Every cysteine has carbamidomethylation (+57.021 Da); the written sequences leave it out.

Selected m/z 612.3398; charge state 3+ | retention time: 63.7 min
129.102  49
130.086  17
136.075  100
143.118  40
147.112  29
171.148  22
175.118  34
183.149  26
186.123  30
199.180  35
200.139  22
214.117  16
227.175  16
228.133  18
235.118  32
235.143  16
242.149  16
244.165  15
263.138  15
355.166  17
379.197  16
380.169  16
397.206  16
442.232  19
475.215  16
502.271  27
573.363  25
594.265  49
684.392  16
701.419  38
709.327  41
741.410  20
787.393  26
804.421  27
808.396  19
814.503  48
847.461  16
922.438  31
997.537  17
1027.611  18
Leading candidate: HPYVDPVNVIQAELLK
Confidence: 99%
Modified residues: none | Formula: C85H135N21O24 | Matched intensity: 68% | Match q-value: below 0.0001 | From protein: phosphoenolpyruvate carboxylase (ptpepc1, F1SXA1) | Measured neutral mass: 1833.998 Da
What each peak is: [(147.112, "y1"), (573.363, "y5"), (701.419, "y6"), (814.503, "y7"), (1027.611, "y9"), (235.118, "b2"), (709.327, "b6"), (355.166, "b6^2"), (808.396, "b7"), (922.438, "b8"), (129.102, "y1-H2O"), (130.086, "y1-NH3"), (684.392, "y6-NH3"), (380.169, "b3-H2O"), (594.265, "b5-H2O"), (186.123, "internal VN-CO"), (199.180, "internal LL-CO"), (214.117, "internal VN"), (227.175, "internal LL"), (235.143, "internal YV-CO"), (242.149, "internal IQ"), (263.138, "internal YV"), (442.232, "internal IQAE"), (475.215, "internal PYVD"), (136.075, "Imm-Y")]

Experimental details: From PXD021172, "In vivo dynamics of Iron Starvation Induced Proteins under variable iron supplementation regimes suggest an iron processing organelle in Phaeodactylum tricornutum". Taxon: Phaeodactylum tricornutum. Recorded for this sample: material: cells. Cleaved with trypsin. Source instrument: Q Exactive Plus.